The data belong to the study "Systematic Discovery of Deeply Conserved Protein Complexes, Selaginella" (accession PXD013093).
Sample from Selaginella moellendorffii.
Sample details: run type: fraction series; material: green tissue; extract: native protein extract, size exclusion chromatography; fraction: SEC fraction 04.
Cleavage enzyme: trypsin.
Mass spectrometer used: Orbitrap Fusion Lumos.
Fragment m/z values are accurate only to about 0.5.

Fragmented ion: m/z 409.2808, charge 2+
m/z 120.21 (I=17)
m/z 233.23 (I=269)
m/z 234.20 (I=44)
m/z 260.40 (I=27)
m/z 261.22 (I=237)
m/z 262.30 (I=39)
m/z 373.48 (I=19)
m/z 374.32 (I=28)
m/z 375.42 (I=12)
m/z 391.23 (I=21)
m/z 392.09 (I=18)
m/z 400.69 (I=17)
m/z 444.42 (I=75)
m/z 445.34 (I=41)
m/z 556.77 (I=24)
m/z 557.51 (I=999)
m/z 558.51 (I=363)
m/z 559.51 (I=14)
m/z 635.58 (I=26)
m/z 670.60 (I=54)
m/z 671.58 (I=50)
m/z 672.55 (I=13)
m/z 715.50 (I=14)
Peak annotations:
| m/z | ion |
|---|---|
| 260.40 | y2 |
| 373.48 | y3 |
| 444.42 | y4 |
| 557.51 | y5 |
| 670.60 | y6 |
| 261.22 | b2 |
| 374.32 | b3 |
| 445.34 | b4 |
| 671.58 | b6 |
| 233.23 | a2 |
| 672.55 | b6 M+1 |
Peptide call: FLLALLK
P(correct): 99%
Modified residues: none
Molecular formula: C42H72N8O8
Mass error: -0.3 ppm
Cleavages seen: 6 of 6
Neutral mass: 816.547 Da
Stretches of unproven order: none